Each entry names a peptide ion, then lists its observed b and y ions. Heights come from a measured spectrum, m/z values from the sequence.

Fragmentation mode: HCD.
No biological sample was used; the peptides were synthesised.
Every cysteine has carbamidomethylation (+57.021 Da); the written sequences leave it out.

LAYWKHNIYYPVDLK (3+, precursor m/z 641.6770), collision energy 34
147.113 59 y1
185.128 38 b2
260.197 54 y2
286.176 6 y5^2
348.192 7 b3
375.224 46 y3
457.238 19 b7^2
474.292 5 y4
571.345 100 y5
595.311 4 b9^2
631.332 12 y10^2
676.843 6 b10^2
695.380 5 y11^2
734.408 37 y6
788.420 4 y12^2
869.951 13 y13^2
897.472 32 y7
913.468 30 b7
1010.556 5 y8
1026.552 4 b8
1124.599 6 y9
1261.658 14 y10

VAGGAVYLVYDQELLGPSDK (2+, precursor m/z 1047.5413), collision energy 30
147.113 13 y1
356.193 64 b5
446.225 33 y4
455.261 29 b6
503.246 91 y5
616.330 54 y6
618.325 25 b7
729.414 23 y7
731.409 25 b8
986.515 30 y9
1101.542 41 y10
1264.606 100 y11
1363.674 81 y12
1476.758 54 y13
1639.821 56 y14
1738.890 15 y15

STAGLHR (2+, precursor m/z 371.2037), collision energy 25
175.119 11 y1
189.087 21 b2
241.645 6 y4^2
260.124 1 b3
277.164 26 y5^2
312.178 11 y2
317.146 2 b4
327.688 15 y6^2
425.262 7 y3
430.230 1 b5
482.283 51 y4
553.320 100 y5
567.289 1 b6
654.368 4 y6

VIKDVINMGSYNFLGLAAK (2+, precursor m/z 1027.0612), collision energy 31
147.113 19 y1
213.160 17 b2
218.150 27 y2
289.187 34 y3
341.255 7 b3
402.271 12 y4
456.282 100 b4
459.293 60 y5
555.350 54 b5
572.377 21 y6
668.434 20 b6
719.445 19 y7
741.376 5 b13^2
782.477 4 b7
833.488 16 y8
913.518 9 b8
920.985 30 y17^2
970.539 6 b9
996.551 9 y9
1083.583 16 y10
1140.605 76 y11
1271.645 32 y12
1385.688 66 y13
1481.746 5 b13
1498.772 47 y14
1597.841 10 y15
1712.868 13 y16
1840.963 7 y17

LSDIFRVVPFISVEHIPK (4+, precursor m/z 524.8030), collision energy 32
147.113 10 y1
201.123 36 b2
244.166 69 y2
247.658 4 y4^2
312.179 1 y5^2
316.150 11 b3
357.250 12 y3
361.713 6 y6^2
366.706 8 b6^2
389.557 7 y10^3
405.229 27 y7^2
416.240 9 b7^2
429.234 2 b4
461.771 15 y8^2
465.774 8 b8^2
494.309 13 y4
514.300 10 b9^2
535.306 3 y9^2
556.659 1 y14^3
583.832 35 y10^2
587.835 7 b10^2
594.354 3 y15^3
623.351 28 y5
632.696 10 y16^3
633.366 12 y11^2
661.707 26 y17^3
687.893 1 b12^2
722.420 22 y6
732.404 11 b6
809.452 100 y7
831.472 20 b7
834.485 5 y14^2
870.478 6 b15^2
891.027 2 y15^2
922.536 29 y8
930.541 18 b8
948.541 1 y16^2
975.546 16 b17^2
1069.604 9 y9
1166.657 11 y10
1174.662 12 b10

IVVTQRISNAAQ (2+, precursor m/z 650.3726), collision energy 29
147.076 95 y1
213.160 100 b2
218.114 44 y2
289.151 6 y3
312.228 14 b3
403.194 4 y4
413.276 5 b4
449.279 1 b8^2
490.226 5 y5
494.762 2 y9^2
506.301 8 b9^2
541.819 17 b10^2
544.296 5 y10^2
577.338 3 b11^2
593.831 2 y11^2
603.310 4 y6
697.436 13 b6
759.411 13 y7
810.520 16 b7
887.469 20 y8
897.552 14 b8
988.517 60 y9
1011.595 15 b9
1082.632 30 b10
1087.585 94 y10
1153.669 63 b11
1186.654 8 y11

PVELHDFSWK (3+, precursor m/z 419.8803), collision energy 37
147.113 97 y1
197.128 78 b2
288.661 30 b5^2
326.171 100 b3
333.192 57 y2
346.174 56 b6^2
410.193 65 y6^2
420.224 61 y3
439.255 16 b4
567.293 42 y4
682.320 53 y5
691.341 15 b6
819.378 34 y6
932.462 19 y7

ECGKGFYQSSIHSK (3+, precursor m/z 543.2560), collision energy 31
147.113 7 y1
186.106 1 y3^2
234.145 16 y2
242.648 1 y4^2
286.164 4 y5^2
290.081 6 b2
329.680 9 y6^2
371.204 28 y3
393.709 3 y7^2
421.679 2 b7^2
475.241 5 y8^2
484.288 12 y4
485.708 1 b8^2
571.320 34 y5
577.285 4 y10^2
641.333 6 y11^2
658.352 100 y6
669.844 28 y12^2
679.287 7 b6
741.328 5 b13^2
749.859 10 y13^2
786.410 19 y7
842.350 7 b7
949.474 4 y8
1096.542 1 y9
1153.564 4 y10
1257.557 1 b11

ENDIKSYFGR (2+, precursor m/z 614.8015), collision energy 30
175.119 6 y1
232.140 6 y2
244.093 5 b2
359.120 43 b3
379.203 24 y6^2
379.209 24 y3
435.745 17 y7^2
472.204 5 b4
493.259 12 y8^2
542.272 20 y4
550.280 23 y9^2
629.304 100 y5
687.331 3 b6
757.399 91 y6
850.394 1 b7
870.483 21 y7
985.510 17 y8

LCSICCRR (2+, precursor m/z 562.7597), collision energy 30
175.119 100 y1
274.122 82 b2
361.154 35 b3
426.202 35 y6^2
491.251 15 y3
506.218 81 y7^2
651.281 12 y4
851.397 18 y6
950.401 60 b7

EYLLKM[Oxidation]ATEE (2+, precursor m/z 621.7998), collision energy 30
148.060 82 y1
277.103 16 y2
293.113 100 b2
378.151 10 y3
406.197 35 b3
475.747 6 y8^2
483.752 2 b8^2
519.281 6 b4
548.273 1 b9^2
557.278 2 y9^2
596.223 12 y5
647.376 2 b5
724.318 70 y6
794.412 4 b6
837.402 55 y7
865.449 8 b7
950.486 36 y8
966.496 7 b8
1095.539 3 b9
1113.550 2 y9